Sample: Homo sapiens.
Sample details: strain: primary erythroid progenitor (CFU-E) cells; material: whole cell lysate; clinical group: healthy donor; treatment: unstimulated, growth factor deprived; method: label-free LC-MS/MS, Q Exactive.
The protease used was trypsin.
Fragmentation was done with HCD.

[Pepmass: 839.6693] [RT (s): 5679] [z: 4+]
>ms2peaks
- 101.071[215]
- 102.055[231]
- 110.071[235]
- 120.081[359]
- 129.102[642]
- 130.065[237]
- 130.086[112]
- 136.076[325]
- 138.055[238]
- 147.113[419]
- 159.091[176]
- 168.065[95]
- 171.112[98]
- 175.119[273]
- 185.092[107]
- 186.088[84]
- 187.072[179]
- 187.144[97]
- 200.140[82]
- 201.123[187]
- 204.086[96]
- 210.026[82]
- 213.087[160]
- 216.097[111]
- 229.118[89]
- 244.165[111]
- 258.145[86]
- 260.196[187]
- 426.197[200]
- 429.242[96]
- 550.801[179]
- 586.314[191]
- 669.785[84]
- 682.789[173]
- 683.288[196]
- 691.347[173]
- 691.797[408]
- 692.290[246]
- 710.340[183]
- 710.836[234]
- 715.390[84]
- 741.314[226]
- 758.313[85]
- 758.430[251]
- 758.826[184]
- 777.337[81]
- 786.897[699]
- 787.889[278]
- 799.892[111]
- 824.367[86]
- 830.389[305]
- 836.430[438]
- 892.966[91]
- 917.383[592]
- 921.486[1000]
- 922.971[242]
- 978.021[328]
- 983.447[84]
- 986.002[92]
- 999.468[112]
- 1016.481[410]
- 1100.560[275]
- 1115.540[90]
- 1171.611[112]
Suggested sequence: ETEQDRPSQNNTIGLVGQTDAPEVTREELK via the M+1 peak
Confidence in the match: good
Mods: none | Theoretical neutral mass: 3353.6335 Da | Intensity explained: 44% | Cleavages seen: 9 of 29 | Protein's organism: Homo sapiens | Measured neutral mass: 3354.648 Da (M+1 peak)
Matched peaks:
101.071  Imm-Q
102.055  a1+
129.102  y1-H2O+
130.086  y1-NH3+
147.113  y1+
213.087  b2-H2O+
260.196  y2+
429.242  y7-NH3++
550.801  y9++
586.314  y10++
691.797  b12-H2O++
692.290  b12-NH3++
741.314  b6-H2O+
777.337  b14-NH3++
786.897  y14++
836.430  y15++
892.966  y16++
921.486  y17++
978.021  y18++
1171.611  y10+